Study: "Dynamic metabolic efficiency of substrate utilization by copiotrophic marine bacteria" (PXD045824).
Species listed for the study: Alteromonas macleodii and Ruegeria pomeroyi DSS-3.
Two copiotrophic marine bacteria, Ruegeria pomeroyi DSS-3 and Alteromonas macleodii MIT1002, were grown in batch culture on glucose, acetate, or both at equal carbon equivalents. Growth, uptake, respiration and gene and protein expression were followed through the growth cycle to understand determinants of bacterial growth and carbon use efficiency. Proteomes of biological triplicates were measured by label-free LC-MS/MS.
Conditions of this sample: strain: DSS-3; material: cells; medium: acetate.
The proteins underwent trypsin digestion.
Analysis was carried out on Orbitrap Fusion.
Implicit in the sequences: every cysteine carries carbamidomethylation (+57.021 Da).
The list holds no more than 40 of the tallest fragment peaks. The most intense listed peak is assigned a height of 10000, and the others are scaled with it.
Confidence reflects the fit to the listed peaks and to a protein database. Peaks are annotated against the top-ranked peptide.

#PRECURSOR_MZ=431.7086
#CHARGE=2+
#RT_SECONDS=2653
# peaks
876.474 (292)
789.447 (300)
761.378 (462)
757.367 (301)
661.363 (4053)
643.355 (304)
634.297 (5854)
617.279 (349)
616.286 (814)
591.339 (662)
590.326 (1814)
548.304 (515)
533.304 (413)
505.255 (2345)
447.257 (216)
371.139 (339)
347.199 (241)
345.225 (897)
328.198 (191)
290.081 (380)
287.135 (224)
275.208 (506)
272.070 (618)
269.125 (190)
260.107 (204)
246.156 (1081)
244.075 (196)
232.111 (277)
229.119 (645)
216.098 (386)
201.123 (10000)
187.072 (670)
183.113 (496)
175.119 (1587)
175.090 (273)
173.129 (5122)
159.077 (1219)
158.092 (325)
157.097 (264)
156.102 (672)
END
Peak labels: 158.092 = y1-NH3; 175.119 = y1; 201.123 = a2; 229.119 = b2; 232.111 = internal CV-CO; 246.156 = y2; 260.107 = internal CV; 272.070 = internal EC-H2O; 290.081 = internal EC; 328.198 = y3-NH3; 345.225 = y3; 505.255 = y4; 616.286 = y5-H2O; 634.297 = y5
Rank 1: DIECVAR 99%
Mods: only the fixed ones | Error: +1.4 ppm | Explained intensity: 55% | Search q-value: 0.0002 | From protein: Metallopeptidase, family M24 (SPO2857, Q5LPJ1) | Taxon: Ruegeria pomeroyi
Probably mixed in: DAVGASGALTGDKK, charge 3, m/z 430.56; its peaks: 187.072 = b2; 275.208 = y2; 447.257 = y4; 548.304 = y5; 789.447 = y8; 876.474 = y9